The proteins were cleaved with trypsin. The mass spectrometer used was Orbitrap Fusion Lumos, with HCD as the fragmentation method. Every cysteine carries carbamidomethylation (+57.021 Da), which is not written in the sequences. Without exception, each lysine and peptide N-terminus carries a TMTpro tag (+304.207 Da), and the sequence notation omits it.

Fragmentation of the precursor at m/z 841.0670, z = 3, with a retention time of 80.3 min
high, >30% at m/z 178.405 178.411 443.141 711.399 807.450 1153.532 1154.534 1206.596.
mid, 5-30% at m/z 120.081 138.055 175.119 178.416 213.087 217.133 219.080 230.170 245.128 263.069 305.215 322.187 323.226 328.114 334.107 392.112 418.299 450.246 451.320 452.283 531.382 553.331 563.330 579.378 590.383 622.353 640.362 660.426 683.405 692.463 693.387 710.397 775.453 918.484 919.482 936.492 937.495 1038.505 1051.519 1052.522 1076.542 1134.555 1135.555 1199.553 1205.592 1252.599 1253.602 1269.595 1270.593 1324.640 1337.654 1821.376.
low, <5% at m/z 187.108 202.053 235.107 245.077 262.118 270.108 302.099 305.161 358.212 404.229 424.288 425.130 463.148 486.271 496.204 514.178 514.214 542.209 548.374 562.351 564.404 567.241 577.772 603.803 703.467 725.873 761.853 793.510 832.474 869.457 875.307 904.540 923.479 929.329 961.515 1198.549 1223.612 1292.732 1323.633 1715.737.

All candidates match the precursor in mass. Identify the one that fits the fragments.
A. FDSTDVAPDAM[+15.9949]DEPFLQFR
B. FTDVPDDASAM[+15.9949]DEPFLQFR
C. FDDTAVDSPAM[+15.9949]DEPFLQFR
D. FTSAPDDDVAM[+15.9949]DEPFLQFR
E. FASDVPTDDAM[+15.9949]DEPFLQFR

(D)
Count of matched b and y ions: 14 for A, 15 for B, 14 for C, 20 for D and 14 for E.

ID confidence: almost certain, 99%
Marked peaks:
175.12,y1 +R
322.19,y2 +F
450.25,y3 +Q
563.33,y4 +L
710.40,y5 +F
807.45,y6 +P
404.23,y6^2
936.49,y7 +E
1051.52,y8 +D
1198.55,y9 +M[+15.9949]
1269.60,y10 +A
452.28,b1 +F
553.33,b2 +T
640.36,b3 +S
711.40,b4 +A
923.48,b6 +PD
1038.51,b7 +D
1153.53,b8 +D
1252.60,b9 +V
1323.63,b10 +A
305.16,y2-17
918.48,y7-18
1134.56,y9-64
1205.59,y10-64
622.35,b3-18
693.39,b4-18
424.29,a1
683.41,a4
328.11,int PDD
334.11,int AM[+15.9949]D
358.21,int PFL
392.11,int M[+15.9949]DE
443.14,int PDDD
463.15,int AM[+15.9949]DE
486.27,int PFLQ
542.21,int PDDDV
120.08,immonium F
305.22,whole tag
937.50,y7 13C
1052.52,y8 13C
1135.56,y9-64 13C
1154.53,b8 13C
1253.60,b9 13C
1324.64,b10 13C